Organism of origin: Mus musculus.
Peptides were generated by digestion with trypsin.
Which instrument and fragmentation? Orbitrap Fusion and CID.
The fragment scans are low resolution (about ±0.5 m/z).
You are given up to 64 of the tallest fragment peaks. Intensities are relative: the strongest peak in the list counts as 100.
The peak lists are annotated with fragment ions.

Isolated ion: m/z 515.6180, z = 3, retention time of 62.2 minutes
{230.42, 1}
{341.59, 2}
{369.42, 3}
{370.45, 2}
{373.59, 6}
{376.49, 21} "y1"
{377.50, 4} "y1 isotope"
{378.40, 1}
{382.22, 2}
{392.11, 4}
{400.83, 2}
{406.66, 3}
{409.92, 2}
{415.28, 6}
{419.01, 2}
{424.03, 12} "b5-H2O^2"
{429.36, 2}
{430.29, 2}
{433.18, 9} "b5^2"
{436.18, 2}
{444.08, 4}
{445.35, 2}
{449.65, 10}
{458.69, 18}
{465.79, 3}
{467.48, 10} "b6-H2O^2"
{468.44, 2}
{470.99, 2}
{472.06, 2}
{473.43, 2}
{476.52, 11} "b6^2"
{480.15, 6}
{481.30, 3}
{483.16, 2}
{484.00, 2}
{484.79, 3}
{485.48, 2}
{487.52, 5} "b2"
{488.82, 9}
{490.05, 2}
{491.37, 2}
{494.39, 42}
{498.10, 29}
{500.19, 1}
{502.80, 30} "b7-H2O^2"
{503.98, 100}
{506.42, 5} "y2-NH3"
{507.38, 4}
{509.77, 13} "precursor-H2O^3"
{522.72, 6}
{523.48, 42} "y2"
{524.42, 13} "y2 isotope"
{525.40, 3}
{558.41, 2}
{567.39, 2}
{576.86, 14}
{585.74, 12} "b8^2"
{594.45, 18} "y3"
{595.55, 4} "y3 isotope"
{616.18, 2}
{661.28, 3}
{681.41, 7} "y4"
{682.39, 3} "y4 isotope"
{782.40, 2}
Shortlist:
1) EK[+229.1629]EM[+15.9949]TSAFK[+229.1629] [secure, 98%]
Mods: a TMT 6/10/11-plex tag on K2, oxidation on M4 and a TMT 6/10/11-plex tag on K9
Molecular formula: C62[13C]8H115N13[15N]2O21S
Error: -0.0 ppm
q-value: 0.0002
Protein match: Methylcrotonoyl-CoA carboxylase subunit alpha, mitochondrial (Mccc1, Q99MR8)
Organism: Mus musculus
Residues the ladder does not order: E1-K2, E3-T5